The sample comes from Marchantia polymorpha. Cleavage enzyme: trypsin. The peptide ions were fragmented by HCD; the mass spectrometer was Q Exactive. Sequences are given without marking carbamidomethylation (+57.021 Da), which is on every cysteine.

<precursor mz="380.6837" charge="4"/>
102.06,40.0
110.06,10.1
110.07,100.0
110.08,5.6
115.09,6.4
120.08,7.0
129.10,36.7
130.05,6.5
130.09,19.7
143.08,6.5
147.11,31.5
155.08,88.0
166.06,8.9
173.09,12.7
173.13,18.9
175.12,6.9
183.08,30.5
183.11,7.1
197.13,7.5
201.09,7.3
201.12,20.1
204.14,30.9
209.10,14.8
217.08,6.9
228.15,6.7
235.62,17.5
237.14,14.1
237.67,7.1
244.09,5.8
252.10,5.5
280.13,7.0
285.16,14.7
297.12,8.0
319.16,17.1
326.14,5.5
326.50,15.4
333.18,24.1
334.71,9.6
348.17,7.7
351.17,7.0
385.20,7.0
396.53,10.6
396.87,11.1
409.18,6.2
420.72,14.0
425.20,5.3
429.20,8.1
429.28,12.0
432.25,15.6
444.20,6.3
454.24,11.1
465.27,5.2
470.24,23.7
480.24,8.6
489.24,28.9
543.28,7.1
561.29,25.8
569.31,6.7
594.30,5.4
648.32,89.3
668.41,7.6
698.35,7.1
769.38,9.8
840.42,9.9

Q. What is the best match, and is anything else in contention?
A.
  EANEVHAAEVHGEK (99%)

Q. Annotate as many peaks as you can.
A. 110.07 = immonium H | 102.06 = a1 | 129.10 = y1-H2O | 147.11 = y1 | 183.08 = b2-H2O | 489.24 = y9^2+ | 333.18 = y3 | 470.24 = y4 | 130.09 = y1-NH3 | 235.62 = y4^2+ | 326.50 = y9^3+ | 209.10 = internal HA | 285.16 = y5^2+ | 237.14 = internal VH | 420.72 = y8^2+ | 173.09 = a2 | 840.42 = y8 | 769.38 = y7 | 480.24 = y9-H2O^2+ | 297.12 = b3-H2O | 201.09 = b2 | 698.35 = y6 | 385.20 = y7^2+ | 569.31 = y5 | 143.08 = internal AA | 115.09 = internal AA-CO | 409.18 = internal HAAE | 244.09 = internal NE | 594.30 = y11-H2O^2+

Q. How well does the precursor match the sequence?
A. Calculated m/z 380.6838 implies an error of -0.4 ppm.